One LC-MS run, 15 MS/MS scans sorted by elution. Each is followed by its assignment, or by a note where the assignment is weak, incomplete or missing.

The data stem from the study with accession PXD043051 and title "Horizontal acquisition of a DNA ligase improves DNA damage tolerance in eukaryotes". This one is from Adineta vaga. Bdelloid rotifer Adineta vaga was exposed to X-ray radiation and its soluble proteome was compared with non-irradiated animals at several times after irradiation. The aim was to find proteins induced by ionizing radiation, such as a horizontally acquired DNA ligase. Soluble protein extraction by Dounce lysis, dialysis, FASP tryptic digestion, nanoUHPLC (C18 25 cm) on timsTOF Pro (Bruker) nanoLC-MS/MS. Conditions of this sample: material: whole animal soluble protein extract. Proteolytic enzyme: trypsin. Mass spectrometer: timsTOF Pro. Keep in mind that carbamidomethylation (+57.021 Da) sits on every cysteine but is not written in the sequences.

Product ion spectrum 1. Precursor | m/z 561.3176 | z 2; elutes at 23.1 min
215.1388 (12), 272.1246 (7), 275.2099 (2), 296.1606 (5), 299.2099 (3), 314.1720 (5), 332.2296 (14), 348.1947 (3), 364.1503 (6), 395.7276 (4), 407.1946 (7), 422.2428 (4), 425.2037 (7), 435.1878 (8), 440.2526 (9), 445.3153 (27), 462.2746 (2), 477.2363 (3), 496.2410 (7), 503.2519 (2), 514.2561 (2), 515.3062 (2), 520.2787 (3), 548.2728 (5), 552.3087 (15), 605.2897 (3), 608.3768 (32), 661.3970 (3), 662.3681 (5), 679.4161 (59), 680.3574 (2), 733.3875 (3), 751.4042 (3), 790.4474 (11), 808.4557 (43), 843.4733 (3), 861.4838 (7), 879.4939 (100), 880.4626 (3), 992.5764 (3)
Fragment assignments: 275.2099 = y2+ +KK; 332.2296 = y3+ +G; 445.3153 = y4+ +L; 608.3768 = y5+ +Y; 679.4161 = y6+ +A; 808.4557 = y7+ +E; 879.4939 = y8+ +A; 440.2526 = y8++; 992.5764 = y9+ +I; 314.1720 = b3+ +EIA; 514.2561 = b5+ +EA; 790.4474 = y7-H2O+; 395.7276 = y7-H2O++; 861.4838 = y8-H2O+; 296.1606 = b3-H2O+; 425.2037 = b4-H2O+; 496.2410 = b5-H2O+; 215.1388 = a2+; 552.3087 = p-H2O++; 272.1246 = int AEA; 299.2099 = int LGK; 348.1947 = int AYL; 364.1503 = int EAY; 435.1878 = int AEAY; 462.2746 = int YLGK; 477.2363 = int EAYL
First choice: EIAEAYLGKK (99%)
Formula: C51H84N12O16
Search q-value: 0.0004
Order not shown by the fragments: none

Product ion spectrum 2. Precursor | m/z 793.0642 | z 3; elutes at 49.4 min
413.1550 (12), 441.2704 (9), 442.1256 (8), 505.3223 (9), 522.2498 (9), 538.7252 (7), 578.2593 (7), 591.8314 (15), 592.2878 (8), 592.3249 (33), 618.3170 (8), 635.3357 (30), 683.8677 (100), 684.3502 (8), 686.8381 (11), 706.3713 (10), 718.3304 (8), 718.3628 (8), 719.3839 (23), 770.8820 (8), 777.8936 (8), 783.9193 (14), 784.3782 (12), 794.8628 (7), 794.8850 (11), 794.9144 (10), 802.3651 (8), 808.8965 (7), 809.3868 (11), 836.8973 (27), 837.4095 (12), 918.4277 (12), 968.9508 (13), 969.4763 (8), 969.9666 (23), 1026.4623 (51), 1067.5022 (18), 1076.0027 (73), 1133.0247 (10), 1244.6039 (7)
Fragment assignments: 1244.6039 = y13+; 686.8381 = y15++ +GA; 836.8973 = y18++ +GGW; 918.4277 = y19++ +Y; 968.9508 = y20++ +T; 1026.4623 = y21++ +D; 1076.0027 = y22++ +V; 441.2704 = b4+
First choice: IIVDTYGGWGAHGGGAFSGKDPSK (90%)
Formula: C107H157N29O33
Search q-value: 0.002
Order not shown by the fragments: G7-W9, G10-A11, H12-K24

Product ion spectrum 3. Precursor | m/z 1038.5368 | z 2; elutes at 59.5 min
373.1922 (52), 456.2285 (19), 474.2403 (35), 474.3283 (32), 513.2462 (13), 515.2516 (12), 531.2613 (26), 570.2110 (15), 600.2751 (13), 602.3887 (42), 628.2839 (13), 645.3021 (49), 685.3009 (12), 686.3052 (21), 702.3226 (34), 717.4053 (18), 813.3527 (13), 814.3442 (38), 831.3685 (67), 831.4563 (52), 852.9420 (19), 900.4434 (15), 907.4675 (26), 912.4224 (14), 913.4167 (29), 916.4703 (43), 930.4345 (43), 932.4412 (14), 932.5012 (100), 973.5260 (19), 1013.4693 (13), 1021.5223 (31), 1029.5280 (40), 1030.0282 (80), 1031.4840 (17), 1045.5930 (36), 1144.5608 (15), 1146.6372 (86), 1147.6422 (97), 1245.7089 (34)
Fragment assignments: 474.3283 = y4+; 602.3887 = y6+ +GA; 717.4053 = y7+ +D; 831.4563 = y8+ +N; 932.5012 = y9+ +T; 1045.5930 = y10+ +I; 1146.6372 = y11+ +T; 1245.7089 = y12+ +V; 916.4703 = y18++; 373.1922 = b3+ +MIQ; 474.2403 = b4+ +T; 531.2613 = b5+ +G; 645.3021 = b6+ +N; 702.3226 = b7+ +G; 831.3685 = b8+ +E; 930.4345 = b9+ +V; 1031.4840 = b10+ +T; 1144.5608 = b11+ +I; 907.4675 = y18-H2O++; 456.2285 = b4-H2O+; 513.2462 = b5-H2O+; 628.2839 = b6-NH3+; 685.3009 = b7-NH3+; 813.3527 = b8-H2O+; 814.3442 = b8-NH3+; 912.4224 = b9-H2O+; 913.4167 = b9-NH3+; 1013.4693 = b10-H2O+; 1029.5280 = p-H2O++; 1030.0282 = p-NH3++; 1147.6422 = y11+ 13C
First choice: MIQTGNGEVTITNDGATILK (99%)
Formula: C87H150N24O32S
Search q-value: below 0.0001
Order not shown by the fragments: M1-I2, G15-A16, T17-K20

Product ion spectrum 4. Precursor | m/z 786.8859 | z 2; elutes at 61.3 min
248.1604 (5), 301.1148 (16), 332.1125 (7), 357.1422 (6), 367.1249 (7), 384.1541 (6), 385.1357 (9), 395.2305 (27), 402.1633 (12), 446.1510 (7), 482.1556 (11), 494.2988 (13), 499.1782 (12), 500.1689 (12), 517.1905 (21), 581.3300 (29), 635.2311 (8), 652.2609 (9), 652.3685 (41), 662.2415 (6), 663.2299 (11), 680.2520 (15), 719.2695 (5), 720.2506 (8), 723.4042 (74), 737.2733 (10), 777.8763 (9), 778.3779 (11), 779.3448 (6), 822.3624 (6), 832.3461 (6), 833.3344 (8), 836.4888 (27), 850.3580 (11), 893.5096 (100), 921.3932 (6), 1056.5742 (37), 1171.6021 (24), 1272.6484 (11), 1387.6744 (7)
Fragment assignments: 248.1604 = y2+ +TK; 395.2305 = y3+ +F; 494.2988 = y4+ +V; 581.3300 = y5+ +S; 652.3685 = y6+ +A; 723.4042 = y7+ +A; 836.4888 = y8+ +L; 893.5096 = y9+ +G; 1056.5742 = y10+ +Y; 1272.6484 = y12+ +SE; 1387.6744 = y13+ +D; 301.1148 = b3+ +AND; 517.1905 = b5+ +SE; 680.2520 = b6+ +Y; 737.2733 = b7+ +G; 850.3580 = b8+ +L; 921.3932 = b9+ +A; 499.1782 = b5-H2O+; 662.2415 = b6-H2O+; 663.2299 = b6-NH3+; 719.2695 = b7-H2O+; 720.2506 = b7-NH3+; 832.3461 = b8-H2O+; 833.3344 = b8-NH3+; 652.2609 = a6+; 822.3624 = a8+; 777.8763 = p-H2O++; 446.1510 = int NDSE; 778.3779 = p-H2O++ 13C
First choice: ANDSEYGLAASVFTK (99%)
Formula: C69H105N17O25
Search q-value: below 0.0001
Order not shown by the fragments: A1-N2, S4-E5, T14-K15

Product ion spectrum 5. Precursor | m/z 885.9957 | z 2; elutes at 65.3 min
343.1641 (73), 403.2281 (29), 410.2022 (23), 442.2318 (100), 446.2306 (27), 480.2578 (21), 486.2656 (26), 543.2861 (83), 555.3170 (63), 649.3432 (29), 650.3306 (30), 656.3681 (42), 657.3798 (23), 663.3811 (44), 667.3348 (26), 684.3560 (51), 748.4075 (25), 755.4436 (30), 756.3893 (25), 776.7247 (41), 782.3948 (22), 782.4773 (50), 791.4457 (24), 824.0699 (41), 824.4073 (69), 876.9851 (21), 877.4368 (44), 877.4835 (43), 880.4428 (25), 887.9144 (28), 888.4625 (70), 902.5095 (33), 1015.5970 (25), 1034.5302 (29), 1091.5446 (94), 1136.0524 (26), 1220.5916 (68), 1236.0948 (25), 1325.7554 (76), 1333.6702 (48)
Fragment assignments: 486.2656 = y6+; 656.3681 = y8+ +LG; 755.4436 = y9+ +V; 902.5095 = y10+ +F; 1015.5970 = y11+ +I; 1325.7554 = y14+ +PNV; 663.3811 = y14++; 446.2306 = b4+; 543.2861 = b5+ +P; 756.3893 = b7+ +NV; 876.9851 = p-H2O++; 877.4835 = p-NH3++
First choice: [Acetyl]-SSTKPNVIFVLGGPGAGK (85%)
Formula: C80H131N21O24
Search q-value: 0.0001
Order not shown by the fragments: S1-K4, N6-V7, L11-G12, G13-K18

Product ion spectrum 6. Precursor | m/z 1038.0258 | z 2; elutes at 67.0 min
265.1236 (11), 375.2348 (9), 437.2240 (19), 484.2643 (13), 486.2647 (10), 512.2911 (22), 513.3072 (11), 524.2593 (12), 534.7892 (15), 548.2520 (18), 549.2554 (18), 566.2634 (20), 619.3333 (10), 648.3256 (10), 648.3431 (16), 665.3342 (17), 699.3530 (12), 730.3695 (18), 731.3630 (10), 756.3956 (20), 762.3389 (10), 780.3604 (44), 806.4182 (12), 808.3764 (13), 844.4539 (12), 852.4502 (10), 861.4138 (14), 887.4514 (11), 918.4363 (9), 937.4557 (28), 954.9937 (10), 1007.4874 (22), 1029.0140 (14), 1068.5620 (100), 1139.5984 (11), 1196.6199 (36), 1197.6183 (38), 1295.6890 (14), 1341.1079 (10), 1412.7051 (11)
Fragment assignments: 375.2348 = y3+ +SIR; 512.2911 = y4+ +H; 730.3695 = y6+ +SM; 1068.5620 = y9+ +PQL; 534.7892 = y9++; 1139.5984 = y10+ +A; 1196.6199 = y11+ +G; 1295.6890 = y12+ +V; 648.3431 = y12++; 887.4514 = y16++; 566.2634 = b5+; 665.3342 = b6+ +V; 780.3604 = b7+ +D; 1007.4874 = b10+ +VGA; 548.2520 = b5-H2O+; 861.4138 = b8-H2O+; 918.4363 = b9-H2O+; 1029.0140 = p-H2O++; 1197.6183 = y11+ 13C
First choice: LGMYTVDVGAPQLSMHSIR (99%)
Formula: C90H147N25O27S2
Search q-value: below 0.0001
Order not shown by the fragments: L1-M3, Y4-T5, P11-L13, S14-M15, S17-R19

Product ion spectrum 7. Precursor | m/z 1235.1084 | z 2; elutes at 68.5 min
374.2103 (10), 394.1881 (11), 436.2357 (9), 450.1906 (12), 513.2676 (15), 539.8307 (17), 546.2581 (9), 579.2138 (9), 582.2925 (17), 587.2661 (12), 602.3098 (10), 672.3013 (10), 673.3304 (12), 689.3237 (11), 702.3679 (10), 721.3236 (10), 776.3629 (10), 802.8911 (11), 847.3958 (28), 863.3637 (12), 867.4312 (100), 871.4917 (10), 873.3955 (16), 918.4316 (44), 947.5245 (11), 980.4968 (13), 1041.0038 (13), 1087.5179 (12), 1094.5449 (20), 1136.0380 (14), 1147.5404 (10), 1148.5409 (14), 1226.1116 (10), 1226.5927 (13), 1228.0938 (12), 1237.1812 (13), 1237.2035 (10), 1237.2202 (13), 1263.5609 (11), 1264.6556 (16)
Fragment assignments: 867.4312 = y7+; 980.4968 = y8+ +L; 1094.5449 = y9+ +N; 689.3237 = b6+; 776.3629 = b7+ +S; 847.3958 = b8+ +A; 918.4316 = b9+ +A; 1147.5404 = b11+ +QT; 802.8911 = y14-H2O++; 672.3013 = b6-NH3+; 1226.1116 = p-H2O++; 1226.5927 = p-NH3++; 721.3236 = int PYLTMD; 1148.5409 = b11+ 13C
First choice: AKCELSSAAQTDINLPYLTMDK (90%)
Formula: C105H173N27O37S2
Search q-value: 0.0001
Order not shown by the fragments: A1-S6, Q10-T11, D12-I13, P16-K22

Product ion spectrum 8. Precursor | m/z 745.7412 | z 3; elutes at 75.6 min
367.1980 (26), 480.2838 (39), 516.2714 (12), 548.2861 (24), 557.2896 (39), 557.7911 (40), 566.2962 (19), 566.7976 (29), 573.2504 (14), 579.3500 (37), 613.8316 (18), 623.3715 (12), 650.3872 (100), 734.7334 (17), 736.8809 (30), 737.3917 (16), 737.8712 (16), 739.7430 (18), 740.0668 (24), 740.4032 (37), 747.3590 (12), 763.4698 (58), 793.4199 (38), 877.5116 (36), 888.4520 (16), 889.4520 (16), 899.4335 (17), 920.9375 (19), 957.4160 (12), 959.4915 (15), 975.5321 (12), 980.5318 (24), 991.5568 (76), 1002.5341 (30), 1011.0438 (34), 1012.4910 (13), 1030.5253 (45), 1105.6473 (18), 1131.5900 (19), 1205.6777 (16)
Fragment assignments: 367.1980 = y3+ +YGK; 480.2838 = y4+ +L; 579.3500 = y5+ +V; 650.3872 = y6+ +A; 763.4698 = y7+ +L; 877.5116 = y8+ +N; 991.5568 = y9+ +N; 1205.6777 = y11+ +TL; 1011.0438 = y20++; 888.4520 = b9+; 959.4915 = b10+ +A; 1030.5253 = b11+ +A; 1131.5900 = b12+ +T; 566.2962 = b12++; 736.8809 = b15++ +LNN; 793.4199 = b16++ +L; 1002.5341 = y20-NH3++; 557.2896 = b12-H2O++; 613.8316 = b13-H2O++; 739.7430 = p-H2O+++; 740.0668 = p-NH3+++; 557.7911 = b12-H2O++ 13C; 740.4032 = p-NH3+++ 13C; 889.4520 = b9+ 13C
First choice: TLGPDHPAVAATLNNLAVLYGK (99%)
Formula: C101H163N27O30
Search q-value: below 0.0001
Order not shown by the fragments: T1-L2, G3-V9, Y20-K22

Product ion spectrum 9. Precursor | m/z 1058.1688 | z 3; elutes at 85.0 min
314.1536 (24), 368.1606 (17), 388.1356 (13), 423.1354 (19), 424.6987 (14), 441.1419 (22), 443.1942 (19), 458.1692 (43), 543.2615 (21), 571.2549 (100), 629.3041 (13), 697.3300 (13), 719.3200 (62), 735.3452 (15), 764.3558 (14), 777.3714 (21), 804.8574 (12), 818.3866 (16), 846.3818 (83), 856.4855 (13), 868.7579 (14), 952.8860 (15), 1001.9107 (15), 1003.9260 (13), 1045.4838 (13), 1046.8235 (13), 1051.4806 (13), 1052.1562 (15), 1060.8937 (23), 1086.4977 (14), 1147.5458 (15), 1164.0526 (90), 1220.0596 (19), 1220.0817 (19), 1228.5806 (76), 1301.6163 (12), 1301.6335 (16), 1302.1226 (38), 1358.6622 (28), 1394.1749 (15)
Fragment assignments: 1086.4977 = y9+; 697.3300 = y12++ +GIH; 1164.0526 = y21++; 1301.6163 = y23++ +FQ; 458.1692 = b4+; 571.2549 = b5+ +L; 846.3818 = b7+ +FQ; 543.2615 = a5+; 818.3866 = a7+; 1052.1562 = p-H2O+++
First choice: CPEALFQPSFLGMETAGIHETTYNSIMK (60%)

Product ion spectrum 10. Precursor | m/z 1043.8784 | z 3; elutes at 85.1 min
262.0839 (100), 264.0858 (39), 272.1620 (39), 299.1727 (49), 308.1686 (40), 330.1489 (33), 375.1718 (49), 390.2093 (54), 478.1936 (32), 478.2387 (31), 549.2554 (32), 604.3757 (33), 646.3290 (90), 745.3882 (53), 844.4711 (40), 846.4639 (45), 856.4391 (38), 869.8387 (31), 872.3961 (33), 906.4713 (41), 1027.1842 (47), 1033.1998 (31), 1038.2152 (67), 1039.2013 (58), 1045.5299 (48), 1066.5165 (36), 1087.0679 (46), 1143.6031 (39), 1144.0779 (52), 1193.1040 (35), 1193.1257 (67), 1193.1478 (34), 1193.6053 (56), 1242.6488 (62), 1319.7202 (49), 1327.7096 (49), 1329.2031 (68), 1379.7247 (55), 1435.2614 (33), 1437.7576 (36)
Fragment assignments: 604.3757 = y6+; 1319.7202 = y13+; 1143.6031 = y23++; 1193.1257 = y24++ +V; 1242.6488 = y25++ +V; 1327.7096 = y27++ +GL; 262.0839 = b2+ +NM[Oxidation]; 375.1718 = b3+ +L; 646.3290 = b6+ +TGL; 745.3882 = b7+ +V; 844.4711 = b8+ +V; 856.4391 = b17++; 1038.2152 = p-NH3+++; 272.1620 = int LTG
First choice: NM[Oxidation]LTGLVVDSGDGVTHVVPVADGYLIGSSIK (90%)
Formula: C137H225N35O46S
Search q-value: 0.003
Order not shown by the fragments: N1-M2, G5-L6, D9-V17, P19-L25, I26-K31

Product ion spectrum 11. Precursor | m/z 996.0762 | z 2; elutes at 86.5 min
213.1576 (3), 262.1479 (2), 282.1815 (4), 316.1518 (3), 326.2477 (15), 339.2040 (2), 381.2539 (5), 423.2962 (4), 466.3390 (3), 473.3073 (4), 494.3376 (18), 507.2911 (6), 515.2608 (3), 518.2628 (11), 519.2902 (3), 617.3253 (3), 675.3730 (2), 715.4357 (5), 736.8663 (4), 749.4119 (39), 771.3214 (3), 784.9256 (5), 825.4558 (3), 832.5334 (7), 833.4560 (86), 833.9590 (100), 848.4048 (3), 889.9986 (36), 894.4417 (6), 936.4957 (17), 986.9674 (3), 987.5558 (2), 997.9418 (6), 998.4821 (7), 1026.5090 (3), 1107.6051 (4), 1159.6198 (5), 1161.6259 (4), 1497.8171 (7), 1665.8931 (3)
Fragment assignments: 473.3073 = y4+; 715.4357 = y6+ +LE; 1159.6198 = y10+; 1497.8171 = y13+ +PQI; 749.4119 = y13++; 784.9256 = y14++ +A; 1665.8931 = y15+ +P; 833.4560 = y15++; 889.9986 = y16++ +L; 213.1576 = b2+ +LV; 326.2477 = b3+ +L; 423.2962 = b4+ +P; 494.3376 = b5+ +A; 832.5334 = b8+ +PQI; 466.3390 = a5+; 987.5558 = p-NH3++; 282.1815 = int LPA; 316.1518 = int ISD; 339.2040 = int PQI; 507.2911 = int PAPQI; 833.9590 = y15++ 13C
First choice: LVLPAPQISDIELEQVVK (45%); else LVLPAPQISDLELEQVVK (45%)

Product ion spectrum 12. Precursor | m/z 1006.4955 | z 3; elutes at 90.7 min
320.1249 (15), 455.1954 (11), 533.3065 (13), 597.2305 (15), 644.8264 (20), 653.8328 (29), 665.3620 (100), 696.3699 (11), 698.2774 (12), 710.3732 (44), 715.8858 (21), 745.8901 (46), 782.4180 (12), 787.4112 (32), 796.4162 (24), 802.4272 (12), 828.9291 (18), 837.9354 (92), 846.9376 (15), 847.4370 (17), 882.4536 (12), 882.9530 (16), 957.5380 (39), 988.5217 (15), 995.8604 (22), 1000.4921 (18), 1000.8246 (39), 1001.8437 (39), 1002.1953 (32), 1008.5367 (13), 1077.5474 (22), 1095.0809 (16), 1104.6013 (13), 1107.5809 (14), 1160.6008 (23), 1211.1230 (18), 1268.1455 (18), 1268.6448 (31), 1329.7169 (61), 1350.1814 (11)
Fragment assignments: 782.4180 = y7+; 1107.5809 = y10+ +PDI; 846.9376 = y15++; 882.4536 = y16++ +A; 988.5217 = y18++ +LV; 1095.0809 = y20++ +NV; 320.1249 = b3+ +GFD; 837.9354 = y15-H2O++; 1000.4921 = p-H2O+++; 1000.8246 = p-NH3+++; 847.4370 = y15++ 13C; 882.9530 = y16++ 13C
First choice: GFDFNTM[Oxidation]NVLVALEQQSPDIAQAVHEK (90%)
Formula: C132H205N35O44S
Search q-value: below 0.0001
Order not shown by the fragments: G1-D3, F4-M7, N8-V9, L10-V11, L13-S17, P18-I20, A21-K27

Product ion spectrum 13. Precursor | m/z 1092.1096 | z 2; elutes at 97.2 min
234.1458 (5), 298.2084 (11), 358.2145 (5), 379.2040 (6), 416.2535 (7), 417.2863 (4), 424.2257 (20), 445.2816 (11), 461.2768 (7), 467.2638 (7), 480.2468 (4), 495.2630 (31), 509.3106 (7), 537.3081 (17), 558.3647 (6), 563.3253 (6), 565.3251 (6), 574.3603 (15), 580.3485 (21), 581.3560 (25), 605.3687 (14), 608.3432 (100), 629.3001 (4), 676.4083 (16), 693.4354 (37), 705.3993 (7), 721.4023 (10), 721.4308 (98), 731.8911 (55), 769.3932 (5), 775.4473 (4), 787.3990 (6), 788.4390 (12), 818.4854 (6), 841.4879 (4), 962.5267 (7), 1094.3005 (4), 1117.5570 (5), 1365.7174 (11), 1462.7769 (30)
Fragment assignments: 234.1458 = y2+ +SK; 775.4473 = y7+; 1365.7174 = y13+; 1462.7769 = y14+ +P; 731.8911 = y14++; 788.4390 = y15++ +L; 424.2257 = b3+ +LFY; 537.3081 = b4+ +L; 608.3432 = b5+ +A; 721.4308 = b6+ +L; 818.4854 = b7+ +P; 509.3106 = a4+; 580.3485 = a5+; 693.4354 = a6+; 461.2768 = int YLAL; 495.2630 = int FYLA
First choice: LFYLALPPSVYGSVSELISK (90%)
Formula: C105H163N21O29
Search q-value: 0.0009
Order not shown by the fragments: L1-Y3, P8-S13, V14-I18, S19-K20

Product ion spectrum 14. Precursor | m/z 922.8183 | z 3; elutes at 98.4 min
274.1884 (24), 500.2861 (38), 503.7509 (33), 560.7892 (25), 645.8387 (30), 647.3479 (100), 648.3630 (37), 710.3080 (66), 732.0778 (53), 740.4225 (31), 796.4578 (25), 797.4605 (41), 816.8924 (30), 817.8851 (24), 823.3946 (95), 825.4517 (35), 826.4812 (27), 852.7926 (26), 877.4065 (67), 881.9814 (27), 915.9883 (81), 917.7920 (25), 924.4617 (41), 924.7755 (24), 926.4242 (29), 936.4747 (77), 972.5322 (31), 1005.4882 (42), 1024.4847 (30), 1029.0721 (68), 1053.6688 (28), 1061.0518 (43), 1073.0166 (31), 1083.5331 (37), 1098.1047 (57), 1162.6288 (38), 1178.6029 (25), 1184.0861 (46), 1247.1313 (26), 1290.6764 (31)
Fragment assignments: 274.1884 = y2+ +VR; 500.2861 = y4+ +PE; 647.3479 = y5+ +F; 877.4065 = y7+ +DD; 1005.4882 = y8+ +K; 915.9883 = y15++; 972.5322 = y16++ +L; 1029.0721 = y17++ +L; 710.3080 = b6+; 823.3946 = b7+ +L; 936.4747 = b8+ +L; 1247.1313 = b21++
First choice: DNTLEHLLPLFLNQLKDDFPEVR (90%)
Formula: C126H196N32O38
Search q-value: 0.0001
Order not shown by the fragments: D1-H6, P9-L15, P20-E21, V22-R23

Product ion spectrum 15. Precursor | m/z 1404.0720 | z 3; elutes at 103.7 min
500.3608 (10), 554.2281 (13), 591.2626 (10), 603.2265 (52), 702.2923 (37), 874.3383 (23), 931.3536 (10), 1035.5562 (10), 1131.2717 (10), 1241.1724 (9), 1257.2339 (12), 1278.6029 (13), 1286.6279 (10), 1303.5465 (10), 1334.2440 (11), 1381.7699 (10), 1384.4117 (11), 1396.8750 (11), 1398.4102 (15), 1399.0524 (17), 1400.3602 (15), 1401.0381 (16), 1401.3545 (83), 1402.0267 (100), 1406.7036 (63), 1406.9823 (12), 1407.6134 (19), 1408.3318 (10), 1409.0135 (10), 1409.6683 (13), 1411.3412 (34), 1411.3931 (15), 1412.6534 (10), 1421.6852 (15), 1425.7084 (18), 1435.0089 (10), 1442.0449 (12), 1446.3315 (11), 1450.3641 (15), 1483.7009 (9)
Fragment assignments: 1241.1724 = y22++; 1446.3315 = y26++; 603.2265 = b5+; 702.2923 = b6+ +V; 874.3383 = b8+ +GD; 931.3536 = b9+ +G; 1398.4102 = p-NH3+++
First choice: TQDEEVGDGTTSVIILAGEILAQSEQYLRQGLHATVVIR (60%)